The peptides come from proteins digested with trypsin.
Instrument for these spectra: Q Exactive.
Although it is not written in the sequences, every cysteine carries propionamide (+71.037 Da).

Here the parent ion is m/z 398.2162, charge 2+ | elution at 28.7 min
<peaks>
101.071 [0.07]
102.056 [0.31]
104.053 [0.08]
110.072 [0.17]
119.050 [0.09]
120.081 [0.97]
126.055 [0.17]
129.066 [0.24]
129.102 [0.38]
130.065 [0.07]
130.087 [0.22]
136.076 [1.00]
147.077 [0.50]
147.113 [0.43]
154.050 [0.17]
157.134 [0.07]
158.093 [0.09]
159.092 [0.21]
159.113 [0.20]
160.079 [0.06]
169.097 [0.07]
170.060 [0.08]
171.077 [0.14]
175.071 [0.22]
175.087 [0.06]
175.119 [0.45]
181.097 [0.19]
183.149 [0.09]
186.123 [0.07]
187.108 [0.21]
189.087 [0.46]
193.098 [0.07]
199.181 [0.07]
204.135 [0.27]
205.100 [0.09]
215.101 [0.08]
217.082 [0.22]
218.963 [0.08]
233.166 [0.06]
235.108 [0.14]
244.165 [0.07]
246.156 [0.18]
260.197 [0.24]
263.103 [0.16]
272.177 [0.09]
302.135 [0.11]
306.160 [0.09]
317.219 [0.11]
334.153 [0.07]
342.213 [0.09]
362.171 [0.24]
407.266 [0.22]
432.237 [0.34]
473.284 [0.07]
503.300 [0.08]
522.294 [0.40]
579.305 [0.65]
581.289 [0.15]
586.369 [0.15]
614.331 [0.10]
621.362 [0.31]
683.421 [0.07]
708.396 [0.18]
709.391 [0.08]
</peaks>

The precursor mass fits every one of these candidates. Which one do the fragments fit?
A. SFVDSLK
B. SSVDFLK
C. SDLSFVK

B, peptide SSVDFLK. For the b and y ions, the match counts are 4 for A, 7 for B and 2 for C.

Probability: 99%
Explained peaks:
mz,ion
120.081,immonium F
147.077,a2
147.113,y1
522.294,y4
129.102,y1-H2O
621.362,y5
260.197,y2
362.171,int. VDF
130.087,y1-NH3
407.266,y3
175.071,b2
708.396,y6
302.135,int. SVD